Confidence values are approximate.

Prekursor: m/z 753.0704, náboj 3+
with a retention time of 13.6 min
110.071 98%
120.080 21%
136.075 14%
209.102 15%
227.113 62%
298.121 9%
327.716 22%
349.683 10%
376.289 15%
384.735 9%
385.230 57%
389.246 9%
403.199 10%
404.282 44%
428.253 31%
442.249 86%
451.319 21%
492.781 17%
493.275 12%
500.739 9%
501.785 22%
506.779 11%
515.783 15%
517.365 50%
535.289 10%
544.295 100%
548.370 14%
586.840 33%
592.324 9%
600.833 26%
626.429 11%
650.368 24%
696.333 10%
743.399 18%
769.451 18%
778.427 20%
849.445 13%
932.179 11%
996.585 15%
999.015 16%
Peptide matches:
- [TMTpro]-VIHDNFGIVEGLMTTVHA	very strong, 99%
PTMs: a TMTpro tag on the N-terminus
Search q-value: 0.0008
Source protein: Glyceraldehyde-3-phosphate dehydrogenase (GAPDH, P04406)
Position in protein: 163-180
Protein's organism: Homo sapiens
Specificity: one end was not made by the enzyme
Assigned peaks:
| m/z | ion |
|---|---|
| 227.11 | y2 |
| 404.28 | b1 |
| 517.37 | b2 |
| 327.72 | b3++ |
| 769.45 | b4 |
| 385.23 | b4++ |
| 442.25 | b5++ |
| 515.78 | b6++ |
| 544.30 | b7++ |
| 600.83 | b8++ |
| 650.37 | b9++ |
| 743.40 | b11++ |
| 209.10 | y2-H2O |
| 506.78 | b6-H2O++ |
| 535.29 | b7-H2O++ |
| 592.32 | b8-NH3++ |
| 376.29 | a1 |
| 626.43 | a3 |
| 403.20 | internal-GLMT |
| 110.07 | Imm-H |
| 120.08 | Imm-F |

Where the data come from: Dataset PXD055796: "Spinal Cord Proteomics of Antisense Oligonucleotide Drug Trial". Source species: Homo sapiens. Sample conditions: run type: fraction series; material: spinal cord tissue; extract: high-pH reversed-phase peptide fraction; fraction: 05. Enzymatic digestion was performed using trypsin. Instrument = Orbitrap Astral; fragmentation = HCD.